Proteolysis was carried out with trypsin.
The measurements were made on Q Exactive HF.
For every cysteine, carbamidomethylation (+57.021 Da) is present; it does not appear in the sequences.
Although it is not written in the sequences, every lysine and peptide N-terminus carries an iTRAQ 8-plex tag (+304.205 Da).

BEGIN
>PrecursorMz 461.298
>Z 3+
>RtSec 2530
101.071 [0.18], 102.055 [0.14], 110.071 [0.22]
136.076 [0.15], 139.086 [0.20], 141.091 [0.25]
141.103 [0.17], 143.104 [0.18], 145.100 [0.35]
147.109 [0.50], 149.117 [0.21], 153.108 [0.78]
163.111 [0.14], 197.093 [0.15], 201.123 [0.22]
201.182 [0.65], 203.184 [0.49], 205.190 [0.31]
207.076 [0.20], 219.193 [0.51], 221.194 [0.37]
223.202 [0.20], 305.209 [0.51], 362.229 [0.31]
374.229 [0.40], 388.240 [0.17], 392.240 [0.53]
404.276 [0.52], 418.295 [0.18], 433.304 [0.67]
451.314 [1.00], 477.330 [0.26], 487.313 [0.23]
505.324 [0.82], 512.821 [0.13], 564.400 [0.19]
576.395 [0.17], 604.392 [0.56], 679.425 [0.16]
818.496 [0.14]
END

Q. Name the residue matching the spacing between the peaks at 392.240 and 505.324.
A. For a gap of 113.084, the match is leucine or isoleucine (L/I), with residue mass 113.084.

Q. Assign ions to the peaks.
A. 451.314 is y1 | 505.324 is b2 | 433.304 is y1-H2O | 604.392 is b3 | 392.240 is b1 | 305.209 is whole tag | 477.330 is a2 | 487.313 is b2-H2O | 564.400 is y2 | 576.395 is a3 | 679.425 is y3

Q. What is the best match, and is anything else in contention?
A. {"SLVVDLK": "99%"}

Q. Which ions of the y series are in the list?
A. y1, y2 and y3.

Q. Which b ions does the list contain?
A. b1, b2 and b3.